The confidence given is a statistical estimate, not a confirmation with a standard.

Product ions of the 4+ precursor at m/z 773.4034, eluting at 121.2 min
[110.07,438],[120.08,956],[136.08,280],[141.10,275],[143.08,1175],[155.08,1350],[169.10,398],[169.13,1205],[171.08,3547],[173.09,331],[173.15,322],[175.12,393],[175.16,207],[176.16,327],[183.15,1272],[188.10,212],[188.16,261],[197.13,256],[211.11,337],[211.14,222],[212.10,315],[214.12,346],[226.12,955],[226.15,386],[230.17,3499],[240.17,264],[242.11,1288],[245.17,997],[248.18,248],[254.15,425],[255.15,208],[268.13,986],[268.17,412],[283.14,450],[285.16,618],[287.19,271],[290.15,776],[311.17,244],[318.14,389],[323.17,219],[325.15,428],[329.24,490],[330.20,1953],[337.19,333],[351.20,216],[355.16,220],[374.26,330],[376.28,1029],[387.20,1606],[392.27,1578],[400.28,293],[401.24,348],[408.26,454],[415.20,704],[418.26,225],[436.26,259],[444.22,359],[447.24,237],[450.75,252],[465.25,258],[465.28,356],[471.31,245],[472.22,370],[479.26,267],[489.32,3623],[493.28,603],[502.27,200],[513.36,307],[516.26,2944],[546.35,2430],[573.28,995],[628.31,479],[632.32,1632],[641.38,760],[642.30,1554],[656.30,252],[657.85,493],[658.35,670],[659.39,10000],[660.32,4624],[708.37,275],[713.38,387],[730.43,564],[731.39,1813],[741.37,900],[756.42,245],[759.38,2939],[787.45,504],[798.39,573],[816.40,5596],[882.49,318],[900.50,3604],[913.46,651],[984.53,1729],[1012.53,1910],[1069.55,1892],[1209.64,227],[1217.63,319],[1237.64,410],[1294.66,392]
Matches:
1. [+229.1629]-GNDGSVGPVGPAGPIGSAGPP[+15.9949]GFP[+15.9949]GAP[+15.9949]GP[+15.9949]K[+229.1629] | 0.70
2. another sequence or form | 0.30
Observed mass: 3089.584 Da
Matched peaks:
ion	m/z
imm(F)	120.08
internal PA-CO	141.10
internal P[+15.9949]G-CO	143.08
internal GP	155.08
internal PA	169.10
internal PV-CO	169.13
internal P[+15.9949]G	171.08
internal PI-CO	183.15
internal PV	197.13
internal PP[+15.9949]	211.11
internal PI	211.14
internal GPA	226.12
tag ion	230.17
internal P[+15.9949]GA	242.11
y2++	245.17
internal VGP	254.15
internal GPP[+15.9949]	268.13
internal GPI	268.17
internal GPAG	283.14
b1	287.19
internal GPVG	311.17
internal P[+15.9949]GF	318.14
internal PAGP	323.17
internal GPP[+15.9949]G	325.15
y4++	330.20
internal PVGP	351.20
internal P[+15.9949]GAP[+15.9949]	355.16
y1	376.28
b2	401.24
internal PP[+15.9949]GF	415.20
internal PAGPI	436.26
y7++	450.75
y2-H2O	471.31
internal PVGPAG	479.26
y2	489.32
internal PAGPIG	493.28
b3	516.26
y3	546.35
b4	573.28
a5	632.32
y4-H2O	641.38
b5-H2O	642.30
y11++	657.85
y11++ isotope	658.35
y4	659.39
b5	660.32
y5	730.43
a6	731.39
b6-H2O	741.37
b6	759.38
y6	787.45
b7-H2O	798.39
b7	816.40
y7	900.50
b8	913.46
a9	984.53
b9	1012.53
b10	1069.55
a12	1209.64
y10	1217.63
b12	1237.64
b13	1294.66

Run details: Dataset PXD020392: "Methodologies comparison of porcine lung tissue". The sample was sourced from Sus scrofa domesticus. Sample details: material: lung tissue; tmt mix: control and hydrogen sulfide inhalation lung samples; fraction: fraction 4. Protein digestion was performed with trypsin. Recorded with HCD fragmentation (instrument: Orbitrap Fusion Lumos).